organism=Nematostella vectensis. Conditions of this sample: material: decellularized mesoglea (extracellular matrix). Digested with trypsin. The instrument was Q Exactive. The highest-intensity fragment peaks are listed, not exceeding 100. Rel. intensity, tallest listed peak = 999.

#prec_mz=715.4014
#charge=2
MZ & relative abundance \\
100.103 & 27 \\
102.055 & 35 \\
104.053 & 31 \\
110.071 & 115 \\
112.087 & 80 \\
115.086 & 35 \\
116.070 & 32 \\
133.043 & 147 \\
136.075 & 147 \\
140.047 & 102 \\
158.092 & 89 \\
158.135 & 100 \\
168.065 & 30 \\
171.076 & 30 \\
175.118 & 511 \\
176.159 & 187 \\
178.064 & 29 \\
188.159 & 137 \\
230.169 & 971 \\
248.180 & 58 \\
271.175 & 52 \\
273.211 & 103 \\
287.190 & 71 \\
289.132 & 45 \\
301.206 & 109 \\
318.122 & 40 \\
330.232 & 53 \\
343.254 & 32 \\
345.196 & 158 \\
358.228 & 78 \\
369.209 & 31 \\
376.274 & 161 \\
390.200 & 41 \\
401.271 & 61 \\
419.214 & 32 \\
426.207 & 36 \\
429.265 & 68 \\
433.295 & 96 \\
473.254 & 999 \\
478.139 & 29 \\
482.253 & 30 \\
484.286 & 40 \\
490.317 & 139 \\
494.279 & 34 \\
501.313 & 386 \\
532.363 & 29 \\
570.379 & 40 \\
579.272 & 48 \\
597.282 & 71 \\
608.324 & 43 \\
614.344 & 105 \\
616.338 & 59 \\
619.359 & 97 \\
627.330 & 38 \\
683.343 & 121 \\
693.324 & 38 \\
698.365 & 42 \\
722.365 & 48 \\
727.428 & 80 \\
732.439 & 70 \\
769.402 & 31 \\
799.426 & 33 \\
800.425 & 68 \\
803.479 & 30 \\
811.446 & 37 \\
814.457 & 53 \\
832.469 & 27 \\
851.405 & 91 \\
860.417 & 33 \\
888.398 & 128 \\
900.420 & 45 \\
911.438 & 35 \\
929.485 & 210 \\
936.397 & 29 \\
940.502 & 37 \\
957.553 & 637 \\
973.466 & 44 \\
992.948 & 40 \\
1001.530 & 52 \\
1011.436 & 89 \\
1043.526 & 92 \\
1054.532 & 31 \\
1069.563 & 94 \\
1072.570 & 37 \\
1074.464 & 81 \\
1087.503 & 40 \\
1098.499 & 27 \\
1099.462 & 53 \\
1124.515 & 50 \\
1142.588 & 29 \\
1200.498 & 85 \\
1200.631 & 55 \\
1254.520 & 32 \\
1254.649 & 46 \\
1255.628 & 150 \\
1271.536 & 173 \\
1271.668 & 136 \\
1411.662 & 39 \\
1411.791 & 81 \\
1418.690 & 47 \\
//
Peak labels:
473.254,b3
230.169,cleaved tag
957.553,y7
376.274,y1
490.317,y2
619.359,y3
358.228,b2
287.190,b1
732.439,y4
330.232,a2
698.365,b6
627.330,b5
1072.570,y8
811.446,b7
102.055,Imm-E
1054.532,b9
803.479,y5
Putative peptide: [+229.1629]-GADPGALENK[+229.1629] (90%)
PTMs: a TMT 6/10/11-plex tag on the N-terminus and a TMT 6/10/11-plex tag on K10; Monoisotopic mass: 1428.7978 Da; Precursor mass error: -6.7 ppm; Share of listed intensity explained: 36%; Backbone bonds with an ion: 8 of 9; Protein: Thioredoxin domain-containing protein (NEMVEDRAFT_v1g129806, A7SSF5); Position in protein: 96-105; Neutral mass: 1428.788 Da